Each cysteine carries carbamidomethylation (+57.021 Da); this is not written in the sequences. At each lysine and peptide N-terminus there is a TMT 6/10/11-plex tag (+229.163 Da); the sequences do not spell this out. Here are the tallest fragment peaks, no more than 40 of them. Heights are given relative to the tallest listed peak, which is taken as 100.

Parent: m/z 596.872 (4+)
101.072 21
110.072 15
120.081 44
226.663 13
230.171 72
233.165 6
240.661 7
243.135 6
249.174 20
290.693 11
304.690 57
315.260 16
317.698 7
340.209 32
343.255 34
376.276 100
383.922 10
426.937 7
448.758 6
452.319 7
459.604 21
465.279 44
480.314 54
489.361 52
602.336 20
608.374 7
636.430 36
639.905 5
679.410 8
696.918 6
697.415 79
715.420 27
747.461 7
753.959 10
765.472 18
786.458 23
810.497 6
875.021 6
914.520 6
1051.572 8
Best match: IHQALKEDILEFIK
Conf.: secure, 99%
Competing matches: n/a
PTMs: only the fixed ones; Intensity explained: 86%; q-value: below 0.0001; From protein: Cullin-5 (Cul5, Q9D5V5); Residues: 61-74; Protein's organism: Mus musculus
Marked peaks: 101.07 [imm(Q)]; 110.07 [imm(H)]; 120.08 [imm(F)]; 230.17 [whole tag]; 240.66 [b2++]; 243.14 [internal-LE]; 304.69 [b3++]; 315.26 [a1]; 340.21 [b4++]; 343.26 [b1]; 376.28 [y1]; 383.92 [b6+++]; 426.94 [b7+++]; 452.32 [a2]; 465.28 [b8+++]; 480.31 [b2]; 489.36 [y2]; 602.34 [internal-KED]; 608.37 [b3]; 636.43 [y3]; 639.91 [b7++]; 679.41 [b4]; 697.42 [b8++]; 715.42 [internal-LKED]; 747.46 [y4-H2O]; 753.96 [b9++]; 765.47 [y4]; 810.50 [b10++]; 875.02 [b11++]

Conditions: The sample was taken from Mus musculus. Experimental condition: material: skeletal muscle. The protease used was trypsin. The instrument was Q Exactive HF.